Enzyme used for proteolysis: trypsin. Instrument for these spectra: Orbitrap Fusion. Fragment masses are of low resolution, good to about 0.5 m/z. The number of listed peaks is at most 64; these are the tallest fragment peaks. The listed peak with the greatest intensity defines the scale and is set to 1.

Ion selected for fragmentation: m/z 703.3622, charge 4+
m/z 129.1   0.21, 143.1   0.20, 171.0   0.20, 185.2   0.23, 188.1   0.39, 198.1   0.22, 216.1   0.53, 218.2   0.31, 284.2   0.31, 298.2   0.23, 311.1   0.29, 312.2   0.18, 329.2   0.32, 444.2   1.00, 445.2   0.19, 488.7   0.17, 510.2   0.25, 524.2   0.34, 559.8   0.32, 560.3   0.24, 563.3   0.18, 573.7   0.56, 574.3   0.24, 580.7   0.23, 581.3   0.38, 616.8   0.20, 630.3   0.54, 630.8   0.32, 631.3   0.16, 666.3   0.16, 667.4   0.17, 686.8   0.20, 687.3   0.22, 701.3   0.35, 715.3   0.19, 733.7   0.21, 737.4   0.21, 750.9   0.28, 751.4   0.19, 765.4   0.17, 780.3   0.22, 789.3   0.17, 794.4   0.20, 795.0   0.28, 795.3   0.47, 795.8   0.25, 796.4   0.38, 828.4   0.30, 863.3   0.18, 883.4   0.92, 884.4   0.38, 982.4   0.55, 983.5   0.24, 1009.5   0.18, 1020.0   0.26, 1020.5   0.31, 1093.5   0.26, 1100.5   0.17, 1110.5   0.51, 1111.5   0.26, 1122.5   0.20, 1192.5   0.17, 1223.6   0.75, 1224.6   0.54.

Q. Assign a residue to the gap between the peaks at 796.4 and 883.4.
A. Measured gap 87.0 versus residue mass 87.0: a match to serine (S).

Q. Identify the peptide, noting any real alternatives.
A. {"NTLVALC[Carbamidomethyl]HALEDHILQVSSQHPEAK": "99%"}

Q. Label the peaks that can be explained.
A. y2 218.2, y4 444.2, y5 581.3, y7 796.4, y8 883.4, y9 982.4, y10 1110.5, y11 1223.6, y13++ 737.4, y18++ 1020.5, y19++ 1100.5, y19+++ 733.7, y21++ 1192.5, b2 216.1, b3 329.2, b14++ 794.4, b19+++ 701.3, y1-H2O 129.1, y5-H2O 563.3, b2-H2O 198.1, b3-H2O 311.1, a2 188.1, y14++ or y21+++ 795.3, b10 or y10-NH3 1093.5, y4 iso1 445.2, y8 iso1 884.4, y9 iso1 983.5, y10 iso1 1111.5, y11 iso1 1224.6

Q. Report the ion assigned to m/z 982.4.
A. mz=982.4; ion=y9; description=the last 9 residues (VSSQHPEAK), charge 1+

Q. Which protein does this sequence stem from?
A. Putative sensor protein (Tery_4298, Q10WT1), residues 29 to 53.